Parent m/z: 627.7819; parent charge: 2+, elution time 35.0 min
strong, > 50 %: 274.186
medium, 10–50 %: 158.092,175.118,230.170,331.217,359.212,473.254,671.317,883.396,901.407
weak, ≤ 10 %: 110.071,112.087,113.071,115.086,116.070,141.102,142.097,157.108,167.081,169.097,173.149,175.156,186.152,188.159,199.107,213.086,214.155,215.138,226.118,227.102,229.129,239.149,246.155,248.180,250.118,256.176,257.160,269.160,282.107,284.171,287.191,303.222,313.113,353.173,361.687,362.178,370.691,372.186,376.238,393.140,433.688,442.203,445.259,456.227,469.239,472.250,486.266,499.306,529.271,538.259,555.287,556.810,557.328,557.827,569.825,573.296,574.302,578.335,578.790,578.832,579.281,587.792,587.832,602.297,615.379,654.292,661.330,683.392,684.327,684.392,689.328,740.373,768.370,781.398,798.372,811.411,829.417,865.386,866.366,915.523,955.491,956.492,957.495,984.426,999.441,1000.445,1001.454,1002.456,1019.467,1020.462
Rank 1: (tmt)-ENES(ph)PDVR
Assignment confidence: 99%
PTMs: a TMT 6/10/11-plex tag on the N-terminus and phosphorylation on S4 | Chemical formula: C45[13C]4H81N13[15N]O22P | Calculated monoisotopic mass: 1253.5492 Da | Intensity explained: 64% | Backbone bonds with an ion: 6 of 7 | From protein: THO complex subunit 1 (THOC1, Q96FV9) | Location: 557-564 | Organism: Homo sapiens
Fragment ions:
  175.118 y1
  274.186 y2
  486.266 y4
  359.212 b1
  473.254 b2
  602.297 b3
  157.108 y1-H2O
  158.092 y1-NH3
  256.176 y2-H2O
  257.160 y2-NH3
  372.186 y3-NH3
  469.239 y4-NH3
  555.287 y5-H3PO4
  684.327 y6-H3PO4
  798.372 y7-H3PO4
  456.227 b2-NH3
  671.317 b4-H3PO4
  768.370 b5-H3PO4
  883.396 b6-H3PO4
  331.217 a1
  445.259 a2
  574.302 a3
  578.790 precursor-H3PO4++
  213.086 internal PD
  112.087 imm. R-NH3
  230.170 intact tag

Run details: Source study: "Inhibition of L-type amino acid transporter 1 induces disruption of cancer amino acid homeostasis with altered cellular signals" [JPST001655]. The sample under study is from Homo sapiens. Sample details: material: biliary tract cancer cells; strain: KKU-100; time: 15 min; extract: Fe(III)-IMAC phosphopeptide enrichment. Digestion enzyme: trypsin. The instrument in this experiment was Q Exactive.